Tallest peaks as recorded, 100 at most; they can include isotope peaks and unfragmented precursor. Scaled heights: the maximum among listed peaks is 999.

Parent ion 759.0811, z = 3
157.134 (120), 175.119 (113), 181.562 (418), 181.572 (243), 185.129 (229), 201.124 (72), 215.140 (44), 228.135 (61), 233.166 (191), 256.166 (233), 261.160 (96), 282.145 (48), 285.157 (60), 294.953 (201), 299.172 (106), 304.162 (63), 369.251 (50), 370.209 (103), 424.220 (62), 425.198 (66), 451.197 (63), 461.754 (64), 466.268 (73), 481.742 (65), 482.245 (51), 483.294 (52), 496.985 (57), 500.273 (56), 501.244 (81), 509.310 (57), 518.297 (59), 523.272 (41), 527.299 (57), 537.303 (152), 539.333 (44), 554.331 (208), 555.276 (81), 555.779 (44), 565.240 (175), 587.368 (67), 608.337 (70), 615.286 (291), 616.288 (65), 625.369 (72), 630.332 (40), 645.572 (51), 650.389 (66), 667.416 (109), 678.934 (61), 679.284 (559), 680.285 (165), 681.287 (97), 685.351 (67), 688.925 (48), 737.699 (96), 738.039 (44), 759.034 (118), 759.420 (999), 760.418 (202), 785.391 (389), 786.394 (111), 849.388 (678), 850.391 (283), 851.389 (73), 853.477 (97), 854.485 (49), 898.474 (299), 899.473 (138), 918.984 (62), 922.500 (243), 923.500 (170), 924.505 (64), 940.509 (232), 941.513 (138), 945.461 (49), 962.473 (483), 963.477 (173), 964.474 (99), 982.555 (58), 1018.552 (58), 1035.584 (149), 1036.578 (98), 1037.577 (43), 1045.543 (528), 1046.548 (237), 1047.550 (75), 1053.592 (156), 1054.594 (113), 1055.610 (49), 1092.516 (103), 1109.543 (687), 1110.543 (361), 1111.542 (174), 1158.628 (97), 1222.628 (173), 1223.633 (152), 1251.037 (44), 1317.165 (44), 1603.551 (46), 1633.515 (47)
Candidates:
  LAALNALADSLIFIK(+42.01)NNM(+15.99)ER - near certain, 99%
PTMs: acetylation on K15 and oxidation on M18
Formula: C100H167N27O31S
Calculated mass: 2274.2042 Da
Mass error: +7.6 ppm
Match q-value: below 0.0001
Protein: Importin subunit beta-1 (KAP95, Q06142)
Location: 199-218
Protein's organism: Saccharomyces cerevisiae
Order taken from the database: L1-A2, A8-D9
Annotated peaks: 157.134 a2; 175.119 y1; 185.129 b2; 201.124 internal SL; 228.135 internal LN; 233.166 internal IF-CO; 256.166 b3; 261.160 internal IF; 285.157 internal K(+42.01)N; 299.172 internal ALN; 304.162 y2; 369.251 b4; 370.209 internal AALN; 425.198 y6 2+; 451.197 y3; 466.268 b5-NH3; 481.742 y7 2+; 482.245 y7 2+ isotope; 483.294 b5; 501.244 y4-CH4SO; 537.303 b6-NH3; 554.331 b6; 555.276 y8 2+; 555.779 y8 2+ isotope; 565.240 y4; 615.286 y5-CH4SO; 616.288 y5-CH4SO isotope; 650.389 b7-NH3; 667.416 b7; 679.284 y5; 680.285 y5 isotope; 681.287 y5 2nd isotope; 785.391 y6-CH4SO; 786.394 y6-CH4SO isotope; 849.388 y6; 850.391 y6 isotope; 851.389 y6 2nd isotope; 853.477 b9; 854.485 b9 isotope; 898.474 y7-CH4SO; 899.473 y7-CH4SO isotope; 922.500 b10-H2O; 923.500 b10-H2O isotope; 924.505 b10-H2O 2nd isotope; 940.509 b10; 941.513 b10 isotope; 962.473 y7; 963.477 y7 isotope; 964.474 y7 2nd isotope; 1035.584 b11-H2O; 1045.543 y8-CH4SO; 1046.548 y8-CH4SO isotope; 1047.550 y8-CH4SO 2nd isotope; 1053.592 b11; 1054.594 b11 isotope; 1092.516 y8-NH3; 1109.543 y8; 1110.543 y8 isotope; 1111.542 y8 2nd isotope; 1158.628 y9-CH4SO; 1222.628 y9; 1223.633 y9 isotope

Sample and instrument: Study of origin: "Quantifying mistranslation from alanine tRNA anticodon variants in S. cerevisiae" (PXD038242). The biological material was derived from Saccharomyces cerevisiae. Conditions of this sample: material: cells; medium: medium lacking leucine and uracil. For digestion, trypsin was used. Instrument used: Orbitrap Eclipse. Fragmentation used: HCD.